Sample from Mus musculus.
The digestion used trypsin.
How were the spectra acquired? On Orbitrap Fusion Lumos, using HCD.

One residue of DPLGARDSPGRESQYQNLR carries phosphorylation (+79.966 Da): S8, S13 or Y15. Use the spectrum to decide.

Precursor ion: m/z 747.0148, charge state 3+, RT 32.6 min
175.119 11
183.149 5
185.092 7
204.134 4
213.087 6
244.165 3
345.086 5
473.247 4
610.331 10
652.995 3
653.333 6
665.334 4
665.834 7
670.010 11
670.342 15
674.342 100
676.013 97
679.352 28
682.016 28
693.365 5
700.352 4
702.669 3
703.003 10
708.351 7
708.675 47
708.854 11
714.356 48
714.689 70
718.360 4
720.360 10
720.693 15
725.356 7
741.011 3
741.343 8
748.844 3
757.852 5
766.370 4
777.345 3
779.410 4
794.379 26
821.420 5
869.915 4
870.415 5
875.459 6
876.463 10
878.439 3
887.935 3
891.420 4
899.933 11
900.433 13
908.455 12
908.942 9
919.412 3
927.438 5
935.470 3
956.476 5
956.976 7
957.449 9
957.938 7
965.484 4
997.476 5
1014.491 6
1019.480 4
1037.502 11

Assigned site S8: DPLGARDS(ph)PGRESQYQNLR. S8 accounts for y11++ at 674.342 and y8 at 1037.502, which S13 cannot do. y11++ at 674.342, y7 at 908.455 and y8 at 1037.502 can be matched with the modification on S8, but not with it on Y15.

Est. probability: 99%
Annotated peaks:
175.119 → y1
185.092 → a2
213.087 → b2
610.331 → b6
665.334 → y11-H2O++
665.834 → y11-NH3++
674.342 → y11++
693.365 → y5
708.675 → y18+++
708.854 → y12-H3PO4++
714.356 → precursor-H3PO4+++
714.689 → precursor-H3PO4+++ M+1
725.356 → b7
741.011 → precursor-H2O+++
741.343 → precursor-NH3+++
748.844 → y12-H2O++
757.852 → y12++
766.370 → y13-H3PO4++
794.379 → b8-H3PO4
821.420 → y6
870.415 → b16-H3PO4++
891.420 → b9-H3PO4
908.455 → y7
919.412 → b16++
927.438 → b17-H3PO4++
957.449 → y16++
1019.480 → y8-H2O
1037.502 → y8